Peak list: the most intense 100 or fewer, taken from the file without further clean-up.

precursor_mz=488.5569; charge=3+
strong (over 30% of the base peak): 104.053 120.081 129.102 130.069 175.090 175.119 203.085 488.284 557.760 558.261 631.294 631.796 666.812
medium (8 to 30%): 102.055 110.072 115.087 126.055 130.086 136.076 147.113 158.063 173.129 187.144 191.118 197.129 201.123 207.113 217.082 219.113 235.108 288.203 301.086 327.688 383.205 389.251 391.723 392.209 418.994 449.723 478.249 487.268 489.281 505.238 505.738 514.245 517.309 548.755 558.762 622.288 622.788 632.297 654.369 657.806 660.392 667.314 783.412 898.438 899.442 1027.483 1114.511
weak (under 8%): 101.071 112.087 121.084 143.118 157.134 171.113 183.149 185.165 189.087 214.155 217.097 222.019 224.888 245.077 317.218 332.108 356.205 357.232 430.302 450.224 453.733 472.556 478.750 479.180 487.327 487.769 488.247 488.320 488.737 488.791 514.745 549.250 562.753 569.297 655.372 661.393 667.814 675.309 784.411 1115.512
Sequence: MAFSEDEHQTLR 99%
Formula: C61H94N18O22S
Intensity explained: 72%
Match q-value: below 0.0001
Source protein: Golgi complex-localized glycoprotein 1, isoform B (Glg1, M9PIG4)
Protein's organism: Drosophila melanogaster
Residues the ladder does not order: none
Ion assignments: {"175.119": "y1+", "288.203": "y2+", "389.251": "y3+", "517.309": "y4+", "654.369": "y5+", "327.688": "y5++", "783.412": "y6+", "392.209": "y6++", "898.438": "y7+", "449.723": "y7++", "1027.483": "y8+", "514.245": "y8++", "1114.511": "y9+", "557.760": "y9++", "631.294": "y10++", "666.812": "y11++", "203.085": "b2+", "383.205": "y6-H2O++", "505.238": "y8-H2O++", "548.755": "y9-H2O++", "549.250": "y9-NH3++", "622.288": "y10-H2O++", "657.806": "y11-H2O++", "175.090": "a2+", "189.087": "SE-CO internal", "191.118": "AF-CO internal", "207.113": "FS-CO internal", "217.082": "SE internal", "217.097": "FS-H2O internal", "219.113": "AF internal", "235.108": "FS internal", "245.077": "ED internal", "332.108": "SED internal", "479.180": "FSED internal", "101.071": "imm. Q", "102.055": "imm. E", "104.053": "imm. M", "110.072": "imm. H", "112.087": "imm. R-NH3", "120.081": "imm. F", "121.084": "imm. F isotope", "450.224": "y7++ isotope", "505.738": "y8-H2O++ isotope", "514.745": "y8++ isotope", "558.261": "y9++ isotope", "558.762": "y9++ 2nd isotope", "622.788": "y10-H2O++ isotope", "631.796": "y10++ isotope", "632.297": "y10++ 2nd isotope", "655.372": "y5+ isotope", "667.314": "y11++ isotope", "667.814": "y11++ 2nd isotope", "784.411": "y6+ isotope", "899.442": "y7+ isotope", "1115.512": "y9+ isotope"}

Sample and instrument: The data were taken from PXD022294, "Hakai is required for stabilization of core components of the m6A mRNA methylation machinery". The material is from Drosophila melanogaster. Recorded for this sample: strain: S2R+; material: cells; genotype: control knockdown (lacZ dsRNA). Protease for the digest: trypsin. The peptide ions were fragmented by HCD; the mass spectrometer was Q Exactive Plus.